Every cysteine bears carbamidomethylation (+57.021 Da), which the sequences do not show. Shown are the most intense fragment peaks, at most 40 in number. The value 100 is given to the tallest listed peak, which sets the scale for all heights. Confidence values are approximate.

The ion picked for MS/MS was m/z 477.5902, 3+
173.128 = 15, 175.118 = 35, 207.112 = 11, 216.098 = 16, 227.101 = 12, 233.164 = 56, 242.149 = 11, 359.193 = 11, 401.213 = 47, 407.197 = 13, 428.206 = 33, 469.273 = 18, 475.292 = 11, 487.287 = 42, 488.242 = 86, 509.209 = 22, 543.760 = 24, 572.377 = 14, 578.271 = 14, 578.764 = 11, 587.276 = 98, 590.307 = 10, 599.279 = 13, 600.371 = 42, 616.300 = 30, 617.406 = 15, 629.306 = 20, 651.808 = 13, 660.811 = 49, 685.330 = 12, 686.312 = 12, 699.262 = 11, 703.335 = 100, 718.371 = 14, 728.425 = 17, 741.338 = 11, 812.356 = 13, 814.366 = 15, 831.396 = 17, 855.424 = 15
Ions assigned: 175.118 (y1) | 401.213 (y3) | 488.242 (y4) | 616.300 (y5) | 703.335 (y6) | 831.396 (y7) | 487.287 (b5) | 600.371 (b6) | 728.425 (b7) | 599.279 (y5-NH3) | 685.330 (y6-H2O) | 686.312 (y6-NH3) | 814.366 (y7-NH3) | 407.197 (y7-H2O 2+) | 469.273 (b5-H2O) | 572.377 (a6) | 216.098 (int. QS) | 227.101 (int. PE) | 242.149 (int. LQ) | 359.193 (int. ISAS)
Top hit: KISASLQSQSPER, firm
Molecular formula: C59H103N19O22
Monoisotopic mass: 1429.7525 Da
Error: -2.6 ppm
Share of listed intensity explained: 54%
Cleavages seen: 7 of 12
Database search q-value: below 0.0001
Measured neutral mass: 1429.749 Da

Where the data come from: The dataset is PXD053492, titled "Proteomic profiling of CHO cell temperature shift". This one is from Cricetulus griseus. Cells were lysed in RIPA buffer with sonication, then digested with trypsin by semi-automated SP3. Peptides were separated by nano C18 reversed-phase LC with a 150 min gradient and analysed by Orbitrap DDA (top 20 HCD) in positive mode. Experimental condition: strain: CHO-K1 (monoclonal antibody producing); material: cells; medium: SFM-II; treatment: temperature shift to 31 °C. Protease: trypsin. Peptides were fragmented with HCD and the spectra were recorded on Orbitrap Eclipse.